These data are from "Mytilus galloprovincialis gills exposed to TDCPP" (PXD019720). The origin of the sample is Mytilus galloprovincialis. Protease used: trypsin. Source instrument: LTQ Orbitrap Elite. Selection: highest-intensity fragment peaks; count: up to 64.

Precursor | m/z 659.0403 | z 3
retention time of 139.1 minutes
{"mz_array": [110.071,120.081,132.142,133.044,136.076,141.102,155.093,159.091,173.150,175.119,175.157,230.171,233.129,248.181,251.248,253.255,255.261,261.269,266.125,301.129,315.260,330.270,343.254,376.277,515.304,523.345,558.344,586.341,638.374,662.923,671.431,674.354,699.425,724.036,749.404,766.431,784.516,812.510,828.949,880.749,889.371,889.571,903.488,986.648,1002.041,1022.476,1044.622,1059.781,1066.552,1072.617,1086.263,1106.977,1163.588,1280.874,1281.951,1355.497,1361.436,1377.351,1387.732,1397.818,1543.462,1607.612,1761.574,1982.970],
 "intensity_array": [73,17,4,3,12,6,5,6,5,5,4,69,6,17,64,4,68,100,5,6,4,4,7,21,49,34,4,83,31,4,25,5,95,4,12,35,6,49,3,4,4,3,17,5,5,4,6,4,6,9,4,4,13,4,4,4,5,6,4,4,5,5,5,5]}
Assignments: {"376.277": "y1 +K[TMT6plex]", "523.345": "y2 +F", "638.374": "y3 +D", "766.431": "y4 +Q", "903.488": "y5 +H", "1066.552": "y6 +Y", "343.254": "b1 +[TMT6plex]-L", "515.304": "b3 +GD", "586.341": "b4 +A", "699.425": "b5 +I", "812.510": "b6 +I", "1072.617": "b8 +PY", "749.404": "y4-NH3", "315.260": "a1", "558.344": "a4", "671.431": "a5", "784.516": "a6", "266.125": "int HQ", "301.129": "int YH", "110.071": "immonium H", "120.081": "immonium F", "136.076": "immonium Y", "230.171": "tag ion"}
Sequence: [TMT6plex]-LGDAIIPYHQDFK[TMT6plex]
Confidence: 0.99
Chemical formula: C87[13C]8H145N19[15N]2O24 | Theoretical neutral mass: 1974.0980 Da | Precursor mass error: +0.5 ppm | Cleavages seen: 11 of 12 | Protein's organism: Mytilus galloprovincialis | Neutral mass: 1974.099 Da | Residues whose order the peaks leave open: G2-D3